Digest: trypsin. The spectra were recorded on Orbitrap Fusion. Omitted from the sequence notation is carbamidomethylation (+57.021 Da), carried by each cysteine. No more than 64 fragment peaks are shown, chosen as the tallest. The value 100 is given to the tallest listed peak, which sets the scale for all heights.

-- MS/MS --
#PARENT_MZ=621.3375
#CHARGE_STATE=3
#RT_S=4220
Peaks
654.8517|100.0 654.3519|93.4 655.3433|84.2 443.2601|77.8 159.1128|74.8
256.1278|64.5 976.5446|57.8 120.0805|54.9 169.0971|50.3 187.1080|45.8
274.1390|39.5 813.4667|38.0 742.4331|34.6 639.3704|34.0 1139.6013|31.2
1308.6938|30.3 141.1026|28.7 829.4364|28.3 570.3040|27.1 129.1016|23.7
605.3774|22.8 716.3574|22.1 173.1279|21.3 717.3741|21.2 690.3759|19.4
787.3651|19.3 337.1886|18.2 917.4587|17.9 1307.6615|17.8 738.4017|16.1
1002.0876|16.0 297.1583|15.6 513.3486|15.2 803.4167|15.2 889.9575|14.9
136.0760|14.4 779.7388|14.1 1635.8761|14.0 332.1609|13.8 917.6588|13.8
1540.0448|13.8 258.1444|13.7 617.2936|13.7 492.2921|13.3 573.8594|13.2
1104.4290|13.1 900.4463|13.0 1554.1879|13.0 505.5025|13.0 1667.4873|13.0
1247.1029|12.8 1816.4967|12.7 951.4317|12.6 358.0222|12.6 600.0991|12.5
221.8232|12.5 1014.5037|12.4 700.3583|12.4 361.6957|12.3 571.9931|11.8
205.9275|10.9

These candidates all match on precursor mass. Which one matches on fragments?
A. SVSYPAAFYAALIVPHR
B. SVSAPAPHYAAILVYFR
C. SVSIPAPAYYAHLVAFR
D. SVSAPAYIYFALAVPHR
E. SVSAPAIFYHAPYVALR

SVSIPAPAYYAHLVAFR (C).

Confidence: near certain, 99%
Fragment annotation:
imm F 120.0805
imm Y 136.0760
a(2) 159.1128
b(2)-H2O 169.0971
b(2) 187.1080
b(3)-H2O 256.1278
b(3) 274.1390
int PAY 332.1609
int PAPA 337.1886
y(4) 492.2921
y(9)²⁺ 570.3040
y(5) 605.3774
y(11)²⁺ 654.3519
y(11)²⁺+i 654.8517
y(13)²⁺ 738.4017
y(6) 742.4331
y(7) 813.4667
y(15)-H2O²⁺ 829.4364
y(8) 976.5446
y(9) 1139.6013
Probably mixed in: DKFPEVIINFPDPAQK/3 at m/z 620.00, with y(4) 443.2601, b(5) 617.2936, y(6) 655.3433, b(6) 716.3574